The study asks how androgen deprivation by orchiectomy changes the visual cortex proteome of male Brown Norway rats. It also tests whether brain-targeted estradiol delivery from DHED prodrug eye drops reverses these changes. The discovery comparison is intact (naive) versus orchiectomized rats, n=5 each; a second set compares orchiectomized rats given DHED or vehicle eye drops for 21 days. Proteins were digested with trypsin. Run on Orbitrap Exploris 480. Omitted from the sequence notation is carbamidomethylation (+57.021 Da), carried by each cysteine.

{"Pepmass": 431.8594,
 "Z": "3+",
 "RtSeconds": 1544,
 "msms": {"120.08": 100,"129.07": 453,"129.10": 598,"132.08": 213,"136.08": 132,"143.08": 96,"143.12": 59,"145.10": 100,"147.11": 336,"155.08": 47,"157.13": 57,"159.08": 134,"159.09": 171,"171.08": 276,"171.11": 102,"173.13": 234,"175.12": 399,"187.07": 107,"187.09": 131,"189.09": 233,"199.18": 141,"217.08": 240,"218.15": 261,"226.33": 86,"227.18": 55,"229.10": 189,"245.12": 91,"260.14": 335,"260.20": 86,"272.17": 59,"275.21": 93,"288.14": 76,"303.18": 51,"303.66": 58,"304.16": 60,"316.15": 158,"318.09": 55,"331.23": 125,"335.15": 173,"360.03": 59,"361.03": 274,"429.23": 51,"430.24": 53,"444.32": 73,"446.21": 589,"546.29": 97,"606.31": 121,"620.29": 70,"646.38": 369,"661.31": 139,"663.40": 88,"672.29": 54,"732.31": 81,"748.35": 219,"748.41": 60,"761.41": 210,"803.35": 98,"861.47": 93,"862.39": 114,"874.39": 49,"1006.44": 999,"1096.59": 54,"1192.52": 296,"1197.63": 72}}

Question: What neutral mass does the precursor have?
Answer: 1292.556 Da = 3 × (m/z − 1.00728).

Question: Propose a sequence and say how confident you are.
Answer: TWDAAERECR (prob. 99%)

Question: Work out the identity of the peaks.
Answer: 1006.44 [y(8)+] | 446.21 [y(7)++] | 175.12 [y(1)+] | 260.14 [a(2)+] | 1192.52 [y(9)+] | 335.15 [y(2)+] | 159.09 [imm W] | 803.35 [y(6)-NH3+] | 732.31 [y(5)-NH3+] | 288.14 [b(2)+] | 620.29 [y(4)+] | 874.39 [y(7)-NH3+]

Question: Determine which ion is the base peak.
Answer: You are looking at y(8)+ at m/z 1006.44, which corresponds to the last 8 residues (DAAERECR), charge 1+.